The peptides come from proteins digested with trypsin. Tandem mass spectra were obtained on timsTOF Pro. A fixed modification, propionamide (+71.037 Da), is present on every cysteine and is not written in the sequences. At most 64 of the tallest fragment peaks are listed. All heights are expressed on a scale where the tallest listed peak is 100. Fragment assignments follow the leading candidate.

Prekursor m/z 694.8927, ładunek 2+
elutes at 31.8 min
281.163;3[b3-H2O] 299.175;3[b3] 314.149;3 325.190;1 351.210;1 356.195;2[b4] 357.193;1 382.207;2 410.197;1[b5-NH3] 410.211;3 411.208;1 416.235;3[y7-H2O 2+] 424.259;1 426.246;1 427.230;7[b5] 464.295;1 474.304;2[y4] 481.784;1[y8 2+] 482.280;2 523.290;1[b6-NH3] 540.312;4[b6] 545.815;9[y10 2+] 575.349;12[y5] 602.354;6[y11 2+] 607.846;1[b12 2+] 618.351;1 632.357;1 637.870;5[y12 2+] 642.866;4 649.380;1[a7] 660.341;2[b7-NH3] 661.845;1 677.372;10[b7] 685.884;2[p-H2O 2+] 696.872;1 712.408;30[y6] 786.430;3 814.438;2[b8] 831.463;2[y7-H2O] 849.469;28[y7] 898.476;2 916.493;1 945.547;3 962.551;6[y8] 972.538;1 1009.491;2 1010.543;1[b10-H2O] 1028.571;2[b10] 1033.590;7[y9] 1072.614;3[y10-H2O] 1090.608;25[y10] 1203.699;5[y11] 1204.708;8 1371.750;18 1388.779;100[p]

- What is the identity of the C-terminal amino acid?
  Arginine, i.e. R.

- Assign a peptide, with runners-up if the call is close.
  NALGAIHHTISVR
ID confidence: confident

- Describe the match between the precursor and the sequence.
  The expected m/z is 694.8915, making the error +1.7 ppm.